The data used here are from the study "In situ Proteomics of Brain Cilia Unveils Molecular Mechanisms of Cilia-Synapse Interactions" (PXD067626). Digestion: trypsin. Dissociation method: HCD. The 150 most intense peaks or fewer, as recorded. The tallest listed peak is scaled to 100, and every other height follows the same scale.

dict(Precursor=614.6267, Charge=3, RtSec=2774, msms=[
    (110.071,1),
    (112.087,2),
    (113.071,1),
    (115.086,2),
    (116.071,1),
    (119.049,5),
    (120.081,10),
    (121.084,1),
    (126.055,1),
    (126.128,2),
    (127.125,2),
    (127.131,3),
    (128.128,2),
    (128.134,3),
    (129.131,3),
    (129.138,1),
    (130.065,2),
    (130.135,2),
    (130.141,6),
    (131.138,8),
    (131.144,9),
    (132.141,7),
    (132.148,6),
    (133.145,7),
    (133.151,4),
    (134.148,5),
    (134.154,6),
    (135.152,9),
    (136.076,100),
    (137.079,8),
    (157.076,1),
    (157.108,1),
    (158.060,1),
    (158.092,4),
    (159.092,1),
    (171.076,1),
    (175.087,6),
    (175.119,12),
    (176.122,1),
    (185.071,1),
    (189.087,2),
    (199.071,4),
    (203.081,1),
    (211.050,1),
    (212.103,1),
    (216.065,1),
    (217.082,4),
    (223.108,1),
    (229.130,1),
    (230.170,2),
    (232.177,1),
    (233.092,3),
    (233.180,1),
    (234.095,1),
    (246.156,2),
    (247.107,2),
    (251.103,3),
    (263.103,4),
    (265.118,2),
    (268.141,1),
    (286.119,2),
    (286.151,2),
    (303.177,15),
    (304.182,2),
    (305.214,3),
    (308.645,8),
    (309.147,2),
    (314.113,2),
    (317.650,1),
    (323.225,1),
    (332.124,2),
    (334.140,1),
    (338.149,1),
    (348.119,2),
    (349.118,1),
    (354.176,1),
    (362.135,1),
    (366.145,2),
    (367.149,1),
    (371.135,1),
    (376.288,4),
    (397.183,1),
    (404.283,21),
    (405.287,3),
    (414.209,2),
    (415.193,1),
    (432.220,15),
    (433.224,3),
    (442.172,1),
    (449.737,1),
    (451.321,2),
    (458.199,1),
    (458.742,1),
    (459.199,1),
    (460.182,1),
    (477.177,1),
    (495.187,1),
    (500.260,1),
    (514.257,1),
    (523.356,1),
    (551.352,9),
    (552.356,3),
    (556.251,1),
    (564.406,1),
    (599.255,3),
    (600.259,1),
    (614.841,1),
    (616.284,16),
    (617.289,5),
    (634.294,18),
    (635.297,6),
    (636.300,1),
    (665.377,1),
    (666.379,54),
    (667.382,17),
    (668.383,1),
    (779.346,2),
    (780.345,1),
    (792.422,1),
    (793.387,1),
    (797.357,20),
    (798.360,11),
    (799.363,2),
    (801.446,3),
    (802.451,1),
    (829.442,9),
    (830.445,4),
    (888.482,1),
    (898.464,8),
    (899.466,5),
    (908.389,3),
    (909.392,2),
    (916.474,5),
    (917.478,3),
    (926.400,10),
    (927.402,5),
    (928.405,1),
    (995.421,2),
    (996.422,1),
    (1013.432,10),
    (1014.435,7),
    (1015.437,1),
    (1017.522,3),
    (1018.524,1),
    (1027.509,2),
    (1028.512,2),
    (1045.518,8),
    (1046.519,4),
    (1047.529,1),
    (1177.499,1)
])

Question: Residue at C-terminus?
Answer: Residue: arginine (R).

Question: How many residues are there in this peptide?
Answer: Length: 12 residues.

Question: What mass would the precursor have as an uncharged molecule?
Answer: 1840.858 Da, where the mass equals 3 times (m/z − 1.00728).

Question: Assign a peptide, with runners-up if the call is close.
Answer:
1) (+304.21)-VFDYSEYW(+15.99)EGAR	strong

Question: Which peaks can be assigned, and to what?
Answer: 112.087: immonium R-NH3 | 120.081: immonium F | 121.084: immonium F M+1 | 126.128: reporter ion | 127.125: reporter ion | 127.131: reporter ion | 128.128: reporter ion | 128.134: reporter ion | 129.131: reporter ion | 129.138: reporter ion | 130.135: reporter ion | 130.141: reporter ion | 131.138: reporter ion | 131.144: reporter ion | 132.141: reporter ion | 132.148: reporter ion | 133.145: reporter ion | 133.151: reporter ion | 134.148: reporter ion | 134.154: reporter ion | 135.152: reporter ion | 136.076: immonium Y | 137.079: immonium Y M+1 | 157.108: y1-H2O | 158.092: y1-NH3 | 159.092: immonium W | 175.119: y1 | 176.122: y1 M+1 | 189.087: int SE-CO | 199.071: int SE-H2O | 217.082: int SE | 223.108: int YS-CO | 229.130: y2-NH3 | 233.092: int YS-H2O | 234.095: int YS-H2O M+1 | 246.156: y2 | 251.103: int YS | 263.103: int FD | 286.151: y3-NH3 | 303.177: y3 | 304.182: y3 M+1 | 305.214: tag ion | 308.645: y5-H2O(2+) | 309.147: y5-H2O(2+) M+1 | 314.113: int W(+15.99)E-H2O | 317.650: y5(2+) | 332.124: int W(+15.99)E | 338.149: int YW(+15.99)-CO | 366.145: int YW(+15.99) | 367.149: int YW(+15.99) M+1 | 376.288: a1 | 404.283: b1 | 405.287: b1 M+1 | 414.209: y4-H2O | 415.193: y4-NH3 | 432.220: y4 | 433.224: y4 M+1 | 460.182: int W(+15.99)EGA | 477.177: int EYW(+15.99)-H2O | 495.187: int EYW(+15.99) | 523.356: a2 | 551.352: b2 | 552.356: b2 M+1 | 616.284: y5-H2O | 617.289: y5-H2O M+1 | 634.294: y5 | 635.297: y5 M+1 | 636.300: y5 M+2 | 666.379: b3 | 667.382: b3 M+1 | 668.383: b3 M+2 | 779.346: y6-H2O | 780.345: y6-H2O M+1 | 797.357: y6 | 798.360: y6 M+1 | 799.363: y6 M+2 | 801.446: a4 | 802.451: a4 M+1 | 829.442: b4 | 830.445: b4 M+1 | 888.482: a5 | 898.464: b5-H2O | 899.466: b5-H2O M+1 | 908.389: y7-H2O | 909.392: y7-H2O M+1 | 916.474: b5 | 917.478: b5 M+1 | 926.400: y7 | 927.402: y7 M+1 | 928.405: y7 M+2 | 995.421: y8-H2O | 996.422: y8-H2O M+1 | 1013.432: y8 | 1014.435: y8 M+1 | 1015.437: y8 M+2 | 1017.522: a6 | 1018.524: a6 M+1 | 1027.509: b6-H2O | 1028.512: b6-H2O M+1 | 1045.518: b6 | 1046.519: b6 M+1 | 1047.529: b6 M+2

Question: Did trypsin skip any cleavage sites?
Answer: No missed sites.